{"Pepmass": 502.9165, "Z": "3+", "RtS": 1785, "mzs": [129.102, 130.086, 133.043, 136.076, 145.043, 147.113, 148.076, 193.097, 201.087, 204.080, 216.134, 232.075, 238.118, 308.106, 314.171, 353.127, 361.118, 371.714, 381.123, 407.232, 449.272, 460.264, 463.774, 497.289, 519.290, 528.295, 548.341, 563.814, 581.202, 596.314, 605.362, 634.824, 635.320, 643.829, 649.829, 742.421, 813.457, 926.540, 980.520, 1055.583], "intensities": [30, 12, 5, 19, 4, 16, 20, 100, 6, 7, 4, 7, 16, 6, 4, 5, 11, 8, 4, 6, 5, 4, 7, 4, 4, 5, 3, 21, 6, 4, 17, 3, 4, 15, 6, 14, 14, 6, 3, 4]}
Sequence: (cam)-YC(cam)AEIAHGVSSKK
ID confidence: 0.85
Next best: none close
Modifications: carbamidomethylation on the N-terminus and carbamidomethylation on C2
Precursor error: -1.3 ppm
Cleavages seen: 10 of 12
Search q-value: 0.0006
Precursor neutral mass: 1505.728 Da
Peak assignments: y1 = 147.113, y4 = 449.272, y5 = 548.341, y6 = 605.362, y7 = 742.421, y7 2+ = 371.714, y8 = 813.457, y8 2+ = 407.232, y9 = 926.540, y9 2+ = 463.774, y10 = 1055.583, y10 2+ = 528.295, y11 2+ = 563.814, y12 2+ = 643.829, b2 = 381.123, b4 = 581.202, y1-H2O = 129.102, y1-NH3 = 130.086, y4-H2O 2+ = 216.134, y10-H2O 2+ = 519.290, y12-H2O 2+ = 634.824, y12-NH3 2+ = 635.320, a1 = 193.097, a2 = 353.127, internal-AE = 201.087, internal-C(cam)A-CO = 204.080, internal-C(cam)A = 232.075, internal-AEI = 314.171, internal-C(cam)AE = 361.118, Imm-C(cam) = 133.043, Imm-Y = 136.076

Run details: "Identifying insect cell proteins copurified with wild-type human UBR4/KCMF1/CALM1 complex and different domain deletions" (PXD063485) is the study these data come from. Sample from Trichoplusia ni. Conditions of this sample: strain: High Five cells; material: purified recombinant human UBR4/KCMF1/CALM1 complex with copurified insect proteins; extract: HisTrap affinity and size-exclusion purification. The peptides result from digestion with trypsin. Instrument and fragmentation method: Orbitrap Exploris 480, HCD.